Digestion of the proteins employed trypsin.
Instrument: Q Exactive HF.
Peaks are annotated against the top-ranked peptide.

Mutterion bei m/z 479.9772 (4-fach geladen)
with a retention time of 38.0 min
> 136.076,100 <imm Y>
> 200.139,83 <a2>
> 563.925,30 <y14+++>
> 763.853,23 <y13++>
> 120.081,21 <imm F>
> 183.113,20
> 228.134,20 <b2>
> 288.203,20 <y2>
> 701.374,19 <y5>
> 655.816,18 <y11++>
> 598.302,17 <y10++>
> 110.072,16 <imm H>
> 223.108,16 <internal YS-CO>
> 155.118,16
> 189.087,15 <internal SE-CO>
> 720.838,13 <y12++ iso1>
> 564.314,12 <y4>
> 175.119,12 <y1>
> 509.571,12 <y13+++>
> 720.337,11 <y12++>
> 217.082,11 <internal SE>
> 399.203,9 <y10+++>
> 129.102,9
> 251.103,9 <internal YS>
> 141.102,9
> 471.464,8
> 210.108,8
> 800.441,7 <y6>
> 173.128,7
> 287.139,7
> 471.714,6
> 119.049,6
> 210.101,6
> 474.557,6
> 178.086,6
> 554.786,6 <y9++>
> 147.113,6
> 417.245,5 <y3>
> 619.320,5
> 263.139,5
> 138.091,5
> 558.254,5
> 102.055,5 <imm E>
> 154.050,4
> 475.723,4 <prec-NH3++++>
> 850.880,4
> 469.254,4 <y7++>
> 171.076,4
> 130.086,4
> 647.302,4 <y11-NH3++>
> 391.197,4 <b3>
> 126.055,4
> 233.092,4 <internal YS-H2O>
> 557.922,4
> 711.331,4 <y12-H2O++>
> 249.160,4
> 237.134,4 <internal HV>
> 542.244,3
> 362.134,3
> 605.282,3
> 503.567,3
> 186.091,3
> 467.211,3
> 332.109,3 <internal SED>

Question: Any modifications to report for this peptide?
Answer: No reportable modification.

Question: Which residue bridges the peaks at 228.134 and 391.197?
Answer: The peaks are 163.063 apart, matching tyrosine (Y) with residue mass 163.063.

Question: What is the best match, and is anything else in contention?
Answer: NLYSEDSGNHVHFEIR 99%

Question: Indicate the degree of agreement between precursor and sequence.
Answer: The mass error is -0.8 ppm, as the calculated m/z is 479.9776.